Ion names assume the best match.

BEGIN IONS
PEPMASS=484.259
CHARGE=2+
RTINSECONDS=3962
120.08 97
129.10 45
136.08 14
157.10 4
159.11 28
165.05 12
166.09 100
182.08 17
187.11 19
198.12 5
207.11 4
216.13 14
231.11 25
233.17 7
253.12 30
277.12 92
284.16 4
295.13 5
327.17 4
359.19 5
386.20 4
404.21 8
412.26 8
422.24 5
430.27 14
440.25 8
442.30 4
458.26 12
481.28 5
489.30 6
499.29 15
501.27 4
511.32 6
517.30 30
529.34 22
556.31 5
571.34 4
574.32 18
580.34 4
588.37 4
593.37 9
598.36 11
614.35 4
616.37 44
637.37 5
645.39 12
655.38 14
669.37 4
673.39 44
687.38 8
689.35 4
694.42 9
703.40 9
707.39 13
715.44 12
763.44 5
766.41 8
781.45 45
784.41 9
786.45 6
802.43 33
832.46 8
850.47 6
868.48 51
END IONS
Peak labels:
m/z 166.09: y1 +F
m/z 295.13: y2 +E
m/z 216.13: b2 +SK
m/z 404.21: b4 +ST
m/z 517.30: b5 +I
m/z 574.32: b6 +G
m/z 673.39: b7 +V
m/z 802.43: b8 +E
m/z 277.12: y2-H2O
m/z 198.12: b2-H2O
m/z 386.20: b4-H2O
m/z 499.29: b5-H2O
m/z 556.31: b6-H2O
m/z 655.38: b7-H2O
m/z 784.41: b8-H2O
m/z 489.30: a5
m/z 645.39: a7
m/z 129.10: internal GV-CO
m/z 157.10: internal GV
m/z 359.19: internal STIG
m/z 430.27: internal KSTI
m/z 120.08: imm F
Proposed peptides:
1. SKSTIGVEF	99%
Molecular formula: C43H70N10O15
Calculated mass: 966.5022 Da
Explained intensity: 53%
Looks chimeric with: VSSTKLVSF (2+), giving b2 187.11, y2 253.12, y5 593.37, b6 616.37, y6 694.42, b7 715.44, y7 781.45, y8 868.48

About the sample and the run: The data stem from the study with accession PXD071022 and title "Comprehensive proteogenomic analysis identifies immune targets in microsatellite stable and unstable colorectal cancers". Derived from Homo sapiens. The sample: material: primary tumor tissue (colon); clinical group: colorectal adenocarcinoma; extract: HLA class I peptides (W6/32 immunoprecipitation). The spectra come from peptides that were not subjected to protease digestion. Run on Orbitrap Ascend.